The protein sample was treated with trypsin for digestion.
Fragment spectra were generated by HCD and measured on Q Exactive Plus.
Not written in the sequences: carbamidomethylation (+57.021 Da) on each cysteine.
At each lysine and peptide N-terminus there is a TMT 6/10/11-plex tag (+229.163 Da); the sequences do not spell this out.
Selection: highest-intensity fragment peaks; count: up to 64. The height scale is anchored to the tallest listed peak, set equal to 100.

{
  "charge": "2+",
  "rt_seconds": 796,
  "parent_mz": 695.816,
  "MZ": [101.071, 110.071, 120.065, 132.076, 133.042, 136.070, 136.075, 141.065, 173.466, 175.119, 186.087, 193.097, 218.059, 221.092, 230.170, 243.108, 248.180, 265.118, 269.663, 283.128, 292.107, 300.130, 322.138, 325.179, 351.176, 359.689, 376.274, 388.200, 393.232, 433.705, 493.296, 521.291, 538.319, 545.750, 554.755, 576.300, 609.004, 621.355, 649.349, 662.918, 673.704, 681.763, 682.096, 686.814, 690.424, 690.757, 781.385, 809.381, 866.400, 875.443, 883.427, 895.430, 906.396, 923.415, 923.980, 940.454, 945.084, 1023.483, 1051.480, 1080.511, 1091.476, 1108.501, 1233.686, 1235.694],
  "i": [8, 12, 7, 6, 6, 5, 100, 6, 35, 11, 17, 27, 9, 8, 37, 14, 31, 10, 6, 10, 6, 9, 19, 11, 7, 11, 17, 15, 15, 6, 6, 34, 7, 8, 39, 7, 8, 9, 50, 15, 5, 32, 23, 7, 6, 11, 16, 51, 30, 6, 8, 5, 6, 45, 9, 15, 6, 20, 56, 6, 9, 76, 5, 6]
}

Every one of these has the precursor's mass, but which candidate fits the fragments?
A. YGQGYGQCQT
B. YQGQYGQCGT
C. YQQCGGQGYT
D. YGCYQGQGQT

It's C: YQQCGGQGYT.

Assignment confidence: confident, 99%
Assignments:
120.065,y1
283.128,y2
393.232,b1
521.291,b2
649.349,b3
809.381,b4
866.400,b5
923.415,b6
1051.480,b7
1108.501,b8
265.118,y2-H2O
322.138,y3-H2O
906.396,b6-NH3
1091.476,b8-NH3
493.296,a2
621.355,a3
781.385,a4
895.430,a6
1023.483,a7
1080.511,a8
686.814,precursor-H2O++
186.087,internal-GQ
193.097,internal-GY-CO
218.059,internal-CG
221.092,internal-GY
243.108,internal-GGQ
300.130,internal-GGQG
101.071,imm(Q)
133.042,imm(C(cam))
136.075,imm(Y)
230.170,tag ion